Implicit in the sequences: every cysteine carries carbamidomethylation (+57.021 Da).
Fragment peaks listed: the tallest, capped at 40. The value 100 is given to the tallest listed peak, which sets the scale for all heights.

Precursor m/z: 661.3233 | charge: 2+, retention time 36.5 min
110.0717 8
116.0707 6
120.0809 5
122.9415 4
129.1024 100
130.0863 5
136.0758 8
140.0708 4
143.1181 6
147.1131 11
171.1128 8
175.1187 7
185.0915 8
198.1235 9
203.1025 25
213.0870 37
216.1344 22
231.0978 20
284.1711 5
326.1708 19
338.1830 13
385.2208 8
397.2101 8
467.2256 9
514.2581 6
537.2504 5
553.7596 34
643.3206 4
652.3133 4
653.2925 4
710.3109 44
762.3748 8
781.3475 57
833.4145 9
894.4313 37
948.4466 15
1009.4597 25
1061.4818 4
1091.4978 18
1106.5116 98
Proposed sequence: SKPDIAGADEYR
Reliability: 99%
Could also be: none close
Modified residues: none | Molecular formula: C56H88N16O21 | Precursor mass error: +0.8 ppm | Intensity explained: 61% | Bonds covered: 9 of 11 | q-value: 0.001 | From protein: TonB-dependent receptor (PBR_0283, D8DV04) | Position in protein: 246-257 | Measured neutral mass: 1320.632 Da | Order taken from the database: S1-K2, A8-D9
Fragment ions:
1106.5116	y10
781.3475	y7
710.3109	y6
894.4313	y8
213.0870	PD internal
553.7596	y10(2+)
1009.4597	y9
216.1344	b2
326.1708	PDI internal
338.1830	y2
467.2256	y3
198.1235	b2-H2O
185.0915	PD-CO internal
397.2101	PDIA internal
136.0758	Y immonium
175.1187	y1
653.2925	y5
652.3133	parent-H2O(2+)

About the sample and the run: Sample: Segatella baroniae B14. Digested with trypsin. These are HCD spectra acquired on Q Exactive HF.